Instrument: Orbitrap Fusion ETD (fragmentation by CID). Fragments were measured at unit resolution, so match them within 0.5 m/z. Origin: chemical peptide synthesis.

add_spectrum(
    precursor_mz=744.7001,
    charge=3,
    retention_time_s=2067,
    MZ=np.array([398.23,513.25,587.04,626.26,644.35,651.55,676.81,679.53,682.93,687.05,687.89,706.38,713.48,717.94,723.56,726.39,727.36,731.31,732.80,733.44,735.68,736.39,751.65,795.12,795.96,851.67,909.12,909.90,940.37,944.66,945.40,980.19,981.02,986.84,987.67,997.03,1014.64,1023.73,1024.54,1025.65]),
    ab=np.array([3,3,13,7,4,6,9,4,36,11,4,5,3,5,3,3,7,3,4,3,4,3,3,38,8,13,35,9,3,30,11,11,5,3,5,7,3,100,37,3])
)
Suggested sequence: SVSAADLSEAEPTLTHM(+15.99)SITR
Reliability: firm
Other possibilities: none found
Modified residues: oxidation on M17 | Precursor error: +2.0 ppm | Bond coverage: 10 of 20 | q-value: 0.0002 | Precursor neutral mass: 2231.078 Da
Peak identities:
mz,ion
587.04,y10^2+
651.55,y11^2+
687.05,y12^2+
751.65,y13^2+
795.12,y14^2+
851.67,y15^2+
909.12,y16^2+
944.66,y17^2+
980.19,y18^2+
1023.73,y19^2+
682.93,y19^3+
644.35,b7
731.31,b8
398.23,b5-H2O
513.25,b6-H2O
626.26,b7-H2O